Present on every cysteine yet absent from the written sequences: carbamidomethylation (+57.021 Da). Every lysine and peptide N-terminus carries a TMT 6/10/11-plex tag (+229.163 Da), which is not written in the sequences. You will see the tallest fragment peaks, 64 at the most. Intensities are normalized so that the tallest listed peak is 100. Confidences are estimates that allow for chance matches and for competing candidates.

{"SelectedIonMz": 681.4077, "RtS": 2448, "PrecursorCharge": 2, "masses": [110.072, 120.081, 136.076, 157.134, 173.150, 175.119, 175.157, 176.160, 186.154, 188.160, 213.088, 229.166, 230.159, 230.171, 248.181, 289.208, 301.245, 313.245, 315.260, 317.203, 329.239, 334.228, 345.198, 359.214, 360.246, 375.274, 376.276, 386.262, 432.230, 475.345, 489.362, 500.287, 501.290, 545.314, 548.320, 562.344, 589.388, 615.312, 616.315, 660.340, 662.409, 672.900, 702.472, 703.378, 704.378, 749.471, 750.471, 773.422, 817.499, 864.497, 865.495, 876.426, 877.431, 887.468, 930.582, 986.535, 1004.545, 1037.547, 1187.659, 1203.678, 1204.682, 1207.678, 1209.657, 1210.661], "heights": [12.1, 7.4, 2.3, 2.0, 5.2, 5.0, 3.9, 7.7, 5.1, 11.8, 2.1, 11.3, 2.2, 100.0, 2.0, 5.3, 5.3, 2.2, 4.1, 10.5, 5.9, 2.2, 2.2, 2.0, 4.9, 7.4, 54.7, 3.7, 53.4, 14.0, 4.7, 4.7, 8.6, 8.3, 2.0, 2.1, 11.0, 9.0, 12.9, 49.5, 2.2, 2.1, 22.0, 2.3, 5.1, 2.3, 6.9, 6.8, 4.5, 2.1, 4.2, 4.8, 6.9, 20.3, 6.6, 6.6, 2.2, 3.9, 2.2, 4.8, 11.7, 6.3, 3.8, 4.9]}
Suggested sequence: DSLDINVK
Confidence: very high, 99%
Formula: C54[13C]8H106N12[15N]2O19 | Mass error: +3.0 ppm | Protein match: Endophilin-A3 (Sh3gl3, Q62421) | Organism: Mus musculus | Stretches of unproven order: none
Labelled peaks: y1 (376.276) | y2 (475.345) | y3 (589.388) | y4 (702.472) | y5 (817.499) | y6 (930.582) | b1 (345.198) | b2 (432.230) | b3 (545.314) | b4 (660.340) | b5 (773.422) | b6 (887.468) | b7 (986.535) | a1 (317.203) | parent-NH3++ (672.900) | tag ion (230.171)

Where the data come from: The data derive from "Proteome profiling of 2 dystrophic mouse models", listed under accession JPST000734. Species: Mus musculus. Experimental condition: strain: C57BL/6 background; material: tibialis anterior muscle; health: mixed: healthy and Duchenne muscular dystrophy models; time: 80 weeks of age; multiplexed genotypes: wild type, mdx, mdx52 (3 mice each); fraction: IEF fraction 27. Enzymatic digestion was performed using trypsin. Instrument used: Q Exactive. Fragmentation used: HCD.